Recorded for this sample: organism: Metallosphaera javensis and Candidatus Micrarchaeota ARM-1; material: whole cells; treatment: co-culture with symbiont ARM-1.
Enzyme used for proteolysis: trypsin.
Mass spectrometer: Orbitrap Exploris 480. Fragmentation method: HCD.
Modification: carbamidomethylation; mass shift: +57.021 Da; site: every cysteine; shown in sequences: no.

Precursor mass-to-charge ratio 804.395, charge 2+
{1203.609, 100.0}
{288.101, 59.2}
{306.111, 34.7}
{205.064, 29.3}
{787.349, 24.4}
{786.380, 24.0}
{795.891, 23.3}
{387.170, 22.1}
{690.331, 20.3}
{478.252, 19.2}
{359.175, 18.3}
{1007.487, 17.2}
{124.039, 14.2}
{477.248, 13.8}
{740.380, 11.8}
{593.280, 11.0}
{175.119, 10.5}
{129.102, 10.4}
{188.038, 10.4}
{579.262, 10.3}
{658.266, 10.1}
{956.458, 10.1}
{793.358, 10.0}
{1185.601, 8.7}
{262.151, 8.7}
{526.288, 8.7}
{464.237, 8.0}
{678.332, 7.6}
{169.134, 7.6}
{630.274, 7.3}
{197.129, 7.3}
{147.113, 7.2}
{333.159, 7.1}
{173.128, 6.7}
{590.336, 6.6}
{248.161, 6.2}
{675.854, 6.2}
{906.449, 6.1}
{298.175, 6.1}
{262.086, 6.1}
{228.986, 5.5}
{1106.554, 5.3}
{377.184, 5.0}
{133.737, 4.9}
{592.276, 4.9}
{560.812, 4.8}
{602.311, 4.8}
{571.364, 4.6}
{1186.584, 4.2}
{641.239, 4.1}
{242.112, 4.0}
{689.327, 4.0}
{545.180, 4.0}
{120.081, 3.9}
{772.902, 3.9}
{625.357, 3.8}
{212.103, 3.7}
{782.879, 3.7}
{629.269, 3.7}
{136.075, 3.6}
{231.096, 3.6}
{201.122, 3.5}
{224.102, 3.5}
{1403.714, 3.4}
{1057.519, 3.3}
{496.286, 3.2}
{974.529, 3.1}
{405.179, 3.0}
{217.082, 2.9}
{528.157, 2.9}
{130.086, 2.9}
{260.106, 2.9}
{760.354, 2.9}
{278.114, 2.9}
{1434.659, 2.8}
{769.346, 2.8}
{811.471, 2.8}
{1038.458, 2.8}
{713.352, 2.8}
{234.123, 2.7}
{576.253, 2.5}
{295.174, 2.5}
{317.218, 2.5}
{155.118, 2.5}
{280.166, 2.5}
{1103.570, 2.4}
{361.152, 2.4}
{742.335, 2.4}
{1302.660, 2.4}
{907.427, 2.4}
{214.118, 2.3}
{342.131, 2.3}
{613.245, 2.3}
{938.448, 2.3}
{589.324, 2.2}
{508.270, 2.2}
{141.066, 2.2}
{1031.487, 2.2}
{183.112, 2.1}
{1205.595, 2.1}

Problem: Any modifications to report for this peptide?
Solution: Yes. What should be reported: oxidation on M2.

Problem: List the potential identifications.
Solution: GM[Oxidation]TVPVTLDVDTDTK
Probability correct: 99%

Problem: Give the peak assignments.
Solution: 129.102 y1-H2O | 130.086 y1-NH3 | 141.066 b2-CH4SO | 147.113 y1 | 169.134 int VP-CO | 173.128 int TV-CO | 183.112 int TV-H2O | 197.129 int VP | 201.122 int TV | 205.064 b2 | 217.082 int DT | 242.112 b3-CH4SO | 248.161 y2 | 278.114 a3 | 280.166 int TVP-H2O | 288.101 b3-H2O | 298.175 int TVP | 306.111 b3 | 377.184 a4 | 387.170 b4-H2O | 405.179 b4 | 464.237 y4 | 526.288 int PVTLD | 579.262 y5 | 602.311 y11^2 | 625.357 int PVTLDV | 678.332 y6 | 793.358 y7 | 795.891 precursor-NH3^2 | 906.449 y8 | 1007.487 y9 | 1106.554 y10 | 1185.601 y11-H2O | 1186.584 y11-NH3 | 1203.609 y11 | 1302.660 y12 | 1403.714 y13

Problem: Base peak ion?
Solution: m/z 1203.609 is due to y11, that is, the last 11 residues (PVTLDVDTDTK), charge 1+.

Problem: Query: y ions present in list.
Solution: y1, y2, y4, y5, y6, y7, y8, y9, y10, y11, y12 and y13.

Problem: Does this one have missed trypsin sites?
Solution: It has none.